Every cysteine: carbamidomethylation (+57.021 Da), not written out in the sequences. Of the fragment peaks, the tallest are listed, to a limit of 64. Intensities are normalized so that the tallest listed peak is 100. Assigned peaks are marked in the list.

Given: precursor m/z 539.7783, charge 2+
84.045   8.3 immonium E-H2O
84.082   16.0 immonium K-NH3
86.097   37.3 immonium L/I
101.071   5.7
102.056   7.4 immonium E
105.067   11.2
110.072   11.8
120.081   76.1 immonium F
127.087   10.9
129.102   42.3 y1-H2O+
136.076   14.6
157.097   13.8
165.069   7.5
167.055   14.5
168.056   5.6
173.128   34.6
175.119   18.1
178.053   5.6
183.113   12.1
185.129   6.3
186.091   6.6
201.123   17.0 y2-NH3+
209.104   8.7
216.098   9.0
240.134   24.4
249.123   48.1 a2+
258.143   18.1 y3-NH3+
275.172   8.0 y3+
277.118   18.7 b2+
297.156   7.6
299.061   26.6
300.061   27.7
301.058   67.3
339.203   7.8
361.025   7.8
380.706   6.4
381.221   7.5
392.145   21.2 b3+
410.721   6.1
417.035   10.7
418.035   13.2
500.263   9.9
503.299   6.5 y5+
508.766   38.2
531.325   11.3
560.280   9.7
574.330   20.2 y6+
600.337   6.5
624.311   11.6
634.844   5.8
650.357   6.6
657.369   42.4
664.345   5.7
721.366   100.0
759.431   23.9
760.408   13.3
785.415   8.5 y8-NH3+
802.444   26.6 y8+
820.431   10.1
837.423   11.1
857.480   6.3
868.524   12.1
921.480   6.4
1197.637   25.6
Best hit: FEDIAGK[Carbamyl]GAK [90%]
Modified residues: carbamylation on K7
Precursor mass error: -3.2 ppm
Share of listed intensity explained: 33%
Cleavages seen: 5 of 9
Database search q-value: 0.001
Species: Pseudomonas aeruginosa

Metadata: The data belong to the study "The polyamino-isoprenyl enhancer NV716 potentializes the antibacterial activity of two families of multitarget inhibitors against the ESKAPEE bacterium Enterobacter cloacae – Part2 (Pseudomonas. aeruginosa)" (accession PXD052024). organism=Pseudomonas aeruginosa BWHPSA046. Sample conditions: strain: PAO1; material: total cell lysate; extract: streptavidin enrichment of desthiobiotin-clicked proteins. The enzyme used for digestion was trypsin. The instrument was Q Exactive Plus. Fragment m/z values are singly charged equivalents where a charge could be assigned, and as recorded otherwise.